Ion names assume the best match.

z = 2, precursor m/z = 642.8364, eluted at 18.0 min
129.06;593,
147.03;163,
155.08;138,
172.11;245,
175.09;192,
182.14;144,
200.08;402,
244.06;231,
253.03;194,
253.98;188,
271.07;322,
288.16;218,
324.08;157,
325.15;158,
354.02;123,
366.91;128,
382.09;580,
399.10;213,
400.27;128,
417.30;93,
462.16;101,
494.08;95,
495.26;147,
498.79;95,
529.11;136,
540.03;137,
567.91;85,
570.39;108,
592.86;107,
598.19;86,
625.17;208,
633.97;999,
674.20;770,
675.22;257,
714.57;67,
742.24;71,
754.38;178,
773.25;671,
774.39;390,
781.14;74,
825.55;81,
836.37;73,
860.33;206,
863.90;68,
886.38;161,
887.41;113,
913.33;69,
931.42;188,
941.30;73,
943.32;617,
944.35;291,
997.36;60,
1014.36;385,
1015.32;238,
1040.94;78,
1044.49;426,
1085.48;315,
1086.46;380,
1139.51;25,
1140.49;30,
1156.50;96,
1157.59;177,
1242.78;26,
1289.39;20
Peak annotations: 172.11 [a2] | 175.09 [y1] | 182.14 [b2-H2O] | 200.08 [b2] | 253.03 [b3-H2O] | 271.07 [b3] | 324.08 [b4-H2O] | 325.15 [b4-NH3] | 382.09 [b5-NH3] | 399.10 [b5] | 495.26 [b6-NH3] | 498.79 [y10-H2O++] | 633.97 [precursor-H2O++] | 674.20 [y6] | 675.22 [y6 isotope] | 773.25 [y7] | 774.39 [y7 isotope] | 886.38 [y8] | 887.41 [y8 isotope] | 943.32 [y9] | 944.35 [y9 isotope] | 997.36 [y10-NH3] | 1014.36 [y10] | 1015.32 [y10 isotope] | 1085.48 [y11] | 1139.51 [y12-NH3] | 1156.50 [y12]
Peptide: QAAAGLVGQENAR (99%)
PTMs: none; Calculated mass: 1283.6582 Da; Matched intensity: 61%; Bond coverage: 8 of 12; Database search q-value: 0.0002; Order not shown by the fragments: G8-A12

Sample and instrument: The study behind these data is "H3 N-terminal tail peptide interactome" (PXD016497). The sample was prepared from Xenopus laevis. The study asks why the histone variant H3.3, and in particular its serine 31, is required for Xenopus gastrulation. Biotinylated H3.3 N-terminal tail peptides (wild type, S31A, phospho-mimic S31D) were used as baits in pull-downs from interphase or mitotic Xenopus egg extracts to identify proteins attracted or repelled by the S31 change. The sample: material: egg extract; extract: biotinylated H3.3 N-terminal tail peptide pull-down, streptavidin beads. Protein cleavage by trypsin. Instrument = Orbitrap Fusion; fragmentation = HCD. MS2 resolution: low (0.5 m/z tolerance).